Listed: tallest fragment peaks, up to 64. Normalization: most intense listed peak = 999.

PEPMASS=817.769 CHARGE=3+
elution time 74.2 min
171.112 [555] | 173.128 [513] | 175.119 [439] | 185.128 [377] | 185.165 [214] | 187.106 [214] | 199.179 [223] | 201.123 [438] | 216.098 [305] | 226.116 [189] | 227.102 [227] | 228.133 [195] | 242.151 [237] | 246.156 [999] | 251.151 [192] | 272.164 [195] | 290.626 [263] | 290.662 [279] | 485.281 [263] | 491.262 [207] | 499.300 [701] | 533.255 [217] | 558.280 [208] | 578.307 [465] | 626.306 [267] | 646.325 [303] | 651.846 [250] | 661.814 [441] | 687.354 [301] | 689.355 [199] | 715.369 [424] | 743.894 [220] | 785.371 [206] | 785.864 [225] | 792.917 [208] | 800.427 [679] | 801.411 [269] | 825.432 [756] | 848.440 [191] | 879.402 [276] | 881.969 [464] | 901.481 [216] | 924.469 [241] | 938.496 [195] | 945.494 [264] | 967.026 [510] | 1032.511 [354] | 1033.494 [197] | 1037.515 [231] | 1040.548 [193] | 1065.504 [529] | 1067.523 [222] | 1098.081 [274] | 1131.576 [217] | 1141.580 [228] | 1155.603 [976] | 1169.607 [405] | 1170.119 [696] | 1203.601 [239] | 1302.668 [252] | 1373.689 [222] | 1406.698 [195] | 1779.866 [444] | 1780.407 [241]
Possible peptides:
#1 IGSGGFGLIYLAFPTNKPEKDAR (99%)
Modified residues: none | Molecular formula: C113H175N29O32 | Theoretical neutral mass: 2450.2958 Da | Explained intensity: 37% | Cleavages seen: 14 of 22 | Taxon: Homo sapiens | Measured neutral mass: 2450.285 Da | Residues whose order the peaks leave open: S3-G5, P14-K17, P18-D21
Fragment assignments: y1 at 175.12 | y2 at 246.16 | y6 at 715.37 | y10 at 1155.60 | y10(2+) at 578.31 | y11 at 1302.67 | y11(2+) at 651.85 | y12 at 1373.69 | y12(2+) at 687.35 | y13(2+) at 743.89 | y14(2+) at 825.43 | y15(2+) at 881.97 | y16(2+) at 938.50 | y17(2+) at 967.03 | y18(2+) at 1040.55 | y22(2+) at 1169.61 | b2 at 171.11 | b8 at 689.36
Probable second peptide in the scan: NRPPGAADNTAWAVMTPQELWK (3+, m/z 818.41): y6 at 800.43 | y8 at 1032.51 | b11 at 1065.50 | y9 at 1131.58

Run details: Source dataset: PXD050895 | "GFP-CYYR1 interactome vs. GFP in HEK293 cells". Organism: Homo sapiens. Sample conditions: strain: HEK293; material: cell lysate; extract: GFP-Trap affinity pull-down. The proteins underwent trypsin digestion. Measured on Q Exactive HF-X (HCD).